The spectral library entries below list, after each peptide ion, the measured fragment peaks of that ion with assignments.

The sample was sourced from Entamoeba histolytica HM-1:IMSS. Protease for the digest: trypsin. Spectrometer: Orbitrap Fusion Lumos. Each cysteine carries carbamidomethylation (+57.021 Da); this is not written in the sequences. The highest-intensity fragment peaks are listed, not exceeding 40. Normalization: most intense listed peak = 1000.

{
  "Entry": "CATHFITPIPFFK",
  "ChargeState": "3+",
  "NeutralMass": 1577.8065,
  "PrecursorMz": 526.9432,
  "masses": [159.091, 175.119, 183.149, 199.108, 204.080, 211.144, 217.134, 221.129, 235.108, 239.114, 244.213, 245.128, 269.655, 285.135, 294.181, 300.203, 305.195, 309.129, 351.673, 353.722, 392.197, 407.190, 416.195, 441.250, 442.187, 452.172, 470.182, 472.325, 538.302, 589.255, 609.384, 617.250, 651.386, 706.435, 730.334, 748.439, 787.354, 813.371, 831.381, 849.486],
  "heights": [64, 66, 244, 60, 116, 98, 160, 101, 75, 62, 166, 291, 60, 57, 373, 58, 106, 129, 169, 228, 137, 85, 57, 111, 74, 64, 252, 75, 1000, 120, 57, 341, 67, 334, 119, 212, 100, 141, 112, 85],
  "ion": ["", "", "internal PI-CO", "internal TP", "a2", "internal PI", "internal PF-CO", "y3^2+", "", "internal TH", "", "internal PF", "y4^2+", "internal HF", "y2", "", "", "b5^2+", "", "", "internal PFF", "b7-H2O^2+", "b7^2+", "y3", "a4", "b4-H2O", "b4", "", "y4", "a5", "", "b5", "y5", "", "b6", "y6", "", "b7-H2O", "b7", "y7"]
}
Conf.: 0.99

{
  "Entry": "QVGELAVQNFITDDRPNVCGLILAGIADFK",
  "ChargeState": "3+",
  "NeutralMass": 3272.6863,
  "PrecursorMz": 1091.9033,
  "masses": [226.119, 228.134, 244.093, 244.213, 294.181, 300.155, 315.166, 331.124, 339.203, 371.192, 396.188, 397.171, 409.209, 430.194, 444.209, 480.244, 510.255, 581.293, 650.349, 661.357, 721.386, 834.468, 929.995, 980.446, 1014.494, 1038.033, 1085.901, 1093.533, 1094.573, 1168.108, 1225.136, 1280.644, 1289.161, 1335.195, 1338.690, 1339.195, 1367.196, 1374.217, 1430.758, 1523.785],
  "heights": [325, 458, 226, 683, 1000, 375, 216, 365, 262, 233, 252, 455, 316, 282, 545, 420, 538, 565, 407, 488, 331, 257, 315, 279, 228, 286, 438, 290, 357, 281, 490, 371, 555, 334, 277, 667, 713, 542, 215, 297],
  "ion": ["", "b2", "", "", "y2", "internal GEL", "", "", "", "internal GELA", "b4-H2O", "b4-NH3", "y3", "", "", "y4", "b5-NH3", "b6-NH3", "y6", "", "y7", "y8", "y17^2+", "", "", "y19^2+", "p-H2O^3+", "", "y20^2+", "y21^2+", "y22^2+", "y23-NH3^2+", "y23^2+", "", "y24^2+", "y24^2+ 13C", "", "y25^2+", "y26^2+", "y28^2+"]
}
Conf.: 0.99

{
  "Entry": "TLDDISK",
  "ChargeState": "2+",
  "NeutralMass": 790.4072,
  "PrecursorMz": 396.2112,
  "masses": [84.044, 84.081, 86.096, 88.039, 101.071, 102.055, 110.071, 120.081, 129.102, 130.086, 136.076, 147.113, 157.133, 158.093, 175.119, 186.124, 187.144, 199.108, 204.134, 215.139, 216.135, 221.144, 232.141, 234.145, 244.213, 249.124, 260.198, 300.202, 317.219, 319.172, 347.229, 371.242, 435.239, 448.217, 500.283, 516.315, 577.282, 645.355, 690.366, 691.378],
  "heights": [258, 358, 1000, 114, 104, 219, 142, 517, 356, 151, 231, 293, 50, 55, 148, 65, 604, 119, 112, 73, 57, 95, 80, 213, 378, 71, 58, 205, 80, 103, 72, 49, 51, 55, 80, 48, 261, 57, 84, 103],
  "ion": ["", "imm. K-NH3", "imm. L/I", "imm. D", "", "", "", "", "y1-H2O", "y1-NH3", "", "y1", "", "", "", "", "a2", "", "", "b2", "y2-H2O", "", "", "y2", "", "", "", "", "", "", "y3", "", "", "", "", "", "y5", "", "y6", ""]
}
Conf.: 0.99